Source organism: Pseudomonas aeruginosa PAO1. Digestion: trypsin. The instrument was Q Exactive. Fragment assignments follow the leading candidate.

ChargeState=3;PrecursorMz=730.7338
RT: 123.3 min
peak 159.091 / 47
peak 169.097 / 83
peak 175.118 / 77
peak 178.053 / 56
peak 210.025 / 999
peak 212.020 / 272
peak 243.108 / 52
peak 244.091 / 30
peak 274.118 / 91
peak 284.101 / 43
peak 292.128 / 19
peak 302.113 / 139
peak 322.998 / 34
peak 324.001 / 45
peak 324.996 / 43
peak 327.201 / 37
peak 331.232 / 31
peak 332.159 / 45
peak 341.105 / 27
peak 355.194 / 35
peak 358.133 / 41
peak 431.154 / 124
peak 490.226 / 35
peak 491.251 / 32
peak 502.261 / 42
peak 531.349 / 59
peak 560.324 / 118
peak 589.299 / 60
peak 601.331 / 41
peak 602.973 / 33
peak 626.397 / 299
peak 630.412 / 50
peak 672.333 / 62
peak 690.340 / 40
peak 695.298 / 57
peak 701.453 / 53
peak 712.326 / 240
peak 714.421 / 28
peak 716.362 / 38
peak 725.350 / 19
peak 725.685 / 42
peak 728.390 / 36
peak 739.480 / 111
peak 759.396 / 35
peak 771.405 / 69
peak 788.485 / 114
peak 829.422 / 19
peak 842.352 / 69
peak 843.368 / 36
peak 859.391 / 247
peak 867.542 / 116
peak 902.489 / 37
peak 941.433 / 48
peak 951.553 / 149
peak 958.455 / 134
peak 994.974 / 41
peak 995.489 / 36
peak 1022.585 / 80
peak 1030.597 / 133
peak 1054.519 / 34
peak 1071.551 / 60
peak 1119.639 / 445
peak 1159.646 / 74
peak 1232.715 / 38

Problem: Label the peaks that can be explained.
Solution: {"y3 +IAK": 331.232, "y5 +TV": 531.349, "y6 +V": 630.412, "y7 +A": 701.453, "y8 +S": 788.485, "y9 +Y": 951.553, "y10 +A": 1022.585, "y11 +P": 1119.639, "y11²⁺": 560.324, "y12 +L": 1232.715, "b2 +NQ": 243.108, "b3 +D": 358.133, "b7": 712.326, "b8 +F": 859.391, "b9 +V": 958.455, "b10 +L": 1071.551, "b3-NH3": 341.105, "b7-NH3": 695.298, "b8-NH3": 842.352, "b9-NH3": 941.433, "b10-NH3": 1054.519, "internal-PAY": 332.159, "internal-PSGI": 355.194, "internal-PAYSA": 490.226, "internal-PSGIF": 502.261, "internal-PAYSAV": 589.299, "internal-PSGIFV": 601.331}

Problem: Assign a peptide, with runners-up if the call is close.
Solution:
- NQDPSGIFVLPAYSAVTVIAK [secure, 99%]

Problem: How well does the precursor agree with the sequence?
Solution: Calc. m/z 730.7317, error +2.9 ppm.